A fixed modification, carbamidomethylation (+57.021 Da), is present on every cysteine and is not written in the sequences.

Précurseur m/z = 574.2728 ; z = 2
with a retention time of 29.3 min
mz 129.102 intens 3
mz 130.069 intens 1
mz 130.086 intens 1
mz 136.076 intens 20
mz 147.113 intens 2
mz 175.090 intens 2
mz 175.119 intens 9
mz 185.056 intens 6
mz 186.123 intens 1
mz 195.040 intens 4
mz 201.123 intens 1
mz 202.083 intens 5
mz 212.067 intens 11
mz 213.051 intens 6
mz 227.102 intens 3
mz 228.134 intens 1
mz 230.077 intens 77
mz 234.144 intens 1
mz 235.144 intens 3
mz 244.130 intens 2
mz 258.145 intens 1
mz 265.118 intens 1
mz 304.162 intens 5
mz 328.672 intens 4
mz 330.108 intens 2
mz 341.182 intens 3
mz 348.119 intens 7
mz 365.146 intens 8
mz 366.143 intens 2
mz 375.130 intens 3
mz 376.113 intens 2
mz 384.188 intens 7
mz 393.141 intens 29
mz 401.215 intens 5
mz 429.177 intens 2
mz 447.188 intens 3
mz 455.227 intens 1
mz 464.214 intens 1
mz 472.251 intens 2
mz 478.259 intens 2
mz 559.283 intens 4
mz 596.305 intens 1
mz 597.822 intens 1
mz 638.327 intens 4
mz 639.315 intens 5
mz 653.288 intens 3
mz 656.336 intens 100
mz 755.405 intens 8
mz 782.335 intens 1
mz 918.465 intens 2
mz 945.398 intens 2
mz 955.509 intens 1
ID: DNYVPSAPER
Assignment confidence: firm
Elemental formula: C49H74N14O18
Calculated monoisotopic mass: 1146.5306 Da
Precursor error: +0.4 ppm
Bond coverage: 8 of 9
From protein: Platelet-derived growth factor receptor beta (PDGFRB, P09619)
Organism: Homo sapiens
Measured neutral mass: 1146.531 Da
Peak annotations: 136.08 (immonium Y), 175.12 (y1), 202.08 (a2), 212.07 (b2-H2O), 213.05 (b2-NH3), 227.10 (int(PE)), 230.08 (b2), 304.16 (y2), 328.67 (y6++), 365.15 (a3), 375.13 (b3-H2O), 376.11 (b3-NH3), 384.19 (y3-NH3), 393.14 (b3), 401.22 (y3), 455.23 (y4-NH3), 472.25 (y4), 559.28 (y5), 638.33 (y6-H2O), 639.32 (y6-NH3), 656.34 (y6), 755.41 (y7), 918.47 (y8)

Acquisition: Species: Homo sapiens. Fragmentation: HCD.